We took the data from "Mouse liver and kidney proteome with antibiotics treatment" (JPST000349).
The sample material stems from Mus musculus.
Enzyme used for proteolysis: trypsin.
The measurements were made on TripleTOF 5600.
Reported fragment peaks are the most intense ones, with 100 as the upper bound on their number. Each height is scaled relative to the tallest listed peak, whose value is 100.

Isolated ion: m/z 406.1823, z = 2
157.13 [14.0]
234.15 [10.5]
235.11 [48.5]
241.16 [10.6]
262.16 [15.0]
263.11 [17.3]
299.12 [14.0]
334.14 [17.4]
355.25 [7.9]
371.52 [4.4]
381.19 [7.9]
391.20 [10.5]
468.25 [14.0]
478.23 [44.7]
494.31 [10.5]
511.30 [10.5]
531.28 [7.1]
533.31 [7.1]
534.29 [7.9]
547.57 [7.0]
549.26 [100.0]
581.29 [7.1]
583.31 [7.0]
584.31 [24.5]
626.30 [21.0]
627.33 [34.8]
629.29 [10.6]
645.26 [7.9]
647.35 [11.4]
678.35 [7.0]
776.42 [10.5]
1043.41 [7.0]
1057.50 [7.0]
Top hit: DFASESR (prob. 80%)
Observed mass: 810.350 Da
Marked peaks: 235.11 (a2) | 263.11 (b2) | 334.14 (b3) | 391.20 (y3) | 478.23 (y4) | 549.26 (y5)